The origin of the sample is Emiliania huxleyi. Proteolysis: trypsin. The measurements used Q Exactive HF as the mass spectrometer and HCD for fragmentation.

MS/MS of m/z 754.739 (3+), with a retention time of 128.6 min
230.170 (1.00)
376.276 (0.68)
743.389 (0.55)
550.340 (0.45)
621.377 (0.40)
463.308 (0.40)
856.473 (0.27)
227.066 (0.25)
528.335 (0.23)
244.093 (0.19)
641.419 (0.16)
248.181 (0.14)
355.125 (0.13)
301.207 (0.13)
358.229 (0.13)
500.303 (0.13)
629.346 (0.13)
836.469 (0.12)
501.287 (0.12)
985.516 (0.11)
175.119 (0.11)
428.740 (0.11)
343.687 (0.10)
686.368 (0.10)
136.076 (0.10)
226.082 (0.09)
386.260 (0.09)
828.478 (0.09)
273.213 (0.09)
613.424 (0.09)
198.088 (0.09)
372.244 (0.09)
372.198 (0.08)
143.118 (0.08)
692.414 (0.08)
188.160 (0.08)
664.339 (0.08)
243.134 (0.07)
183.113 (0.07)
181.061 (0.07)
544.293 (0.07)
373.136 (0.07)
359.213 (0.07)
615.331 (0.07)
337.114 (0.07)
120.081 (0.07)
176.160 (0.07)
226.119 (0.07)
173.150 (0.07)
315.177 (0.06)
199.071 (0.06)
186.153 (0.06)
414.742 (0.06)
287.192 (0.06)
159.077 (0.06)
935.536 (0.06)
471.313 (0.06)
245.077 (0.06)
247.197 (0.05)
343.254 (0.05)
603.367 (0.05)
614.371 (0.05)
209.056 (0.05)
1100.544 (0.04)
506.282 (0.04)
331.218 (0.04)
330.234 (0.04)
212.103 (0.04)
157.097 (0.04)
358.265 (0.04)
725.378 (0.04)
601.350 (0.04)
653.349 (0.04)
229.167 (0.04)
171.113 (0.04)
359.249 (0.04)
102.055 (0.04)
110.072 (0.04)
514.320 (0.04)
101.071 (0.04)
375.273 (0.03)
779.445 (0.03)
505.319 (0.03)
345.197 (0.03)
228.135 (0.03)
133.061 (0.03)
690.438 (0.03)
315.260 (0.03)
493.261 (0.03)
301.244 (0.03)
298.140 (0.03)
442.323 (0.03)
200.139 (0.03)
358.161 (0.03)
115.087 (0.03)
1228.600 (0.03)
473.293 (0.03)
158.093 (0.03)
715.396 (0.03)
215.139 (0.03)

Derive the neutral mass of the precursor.
That works out to 2261.195 Da: (m/z − 1.00728) × 3.

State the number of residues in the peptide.
Length: 19 residues.

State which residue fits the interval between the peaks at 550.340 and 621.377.
Gap of 71.037 observed, consistent with residue mass 71.037 for alanine (A).

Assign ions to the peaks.
- y1 +K(tmt), 376.28
- y2 +S, 463.31
- y3 +S, 550.34
- y4 +A, 621.38
- y5 +A, 692.41
- y6 +S, 779.45
- y7 +G, 836.47
- y8 +V, 935.54
- b1 +(tmt)-G, 287.19
- b2 +V, 386.26
- b3 +N, 500.30
- b4 +E, 629.35
- b5 +G, 686.37
- b6 +G, 743.39
- b7 +I, 856.47
- b8 +E, 985.52
- b9 +D, 1100.54
- b10 +Q, 1228.60
- y1-NH3, 359.25
- y4-H2O, 603.37
- b6-H2O, 725.38
- a2, 358.27
- a4, 601.35
- a6, 715.40
- a7, 828.48
- internal EGG-H2O, 226.08
- internal GGI, 228.14
- internal EGG, 244.09
- internal EDQ-H2O, 355.13
- internal IED, 358.16
- internal EDQ, 373.14
- imm. Q, 101.07
- imm. E, 102.06
- cleaved tag, 230.17

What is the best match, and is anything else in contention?
* (tmt)-GVNEGGIEDQVVGSAASSK(tmt) (0.99)

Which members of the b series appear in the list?
b1, b2, b3, b4, b5, b6, b7, b8, b9 and b10.

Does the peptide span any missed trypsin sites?
No site was missed.

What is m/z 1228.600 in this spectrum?
At m/z 1228.600 the ion is b10, which denotes the first 10 residues (GVNEGGIEDQ), charge 1+.

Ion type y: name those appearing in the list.
y1, y2, y3, y4, y5, y6, y7 and y8.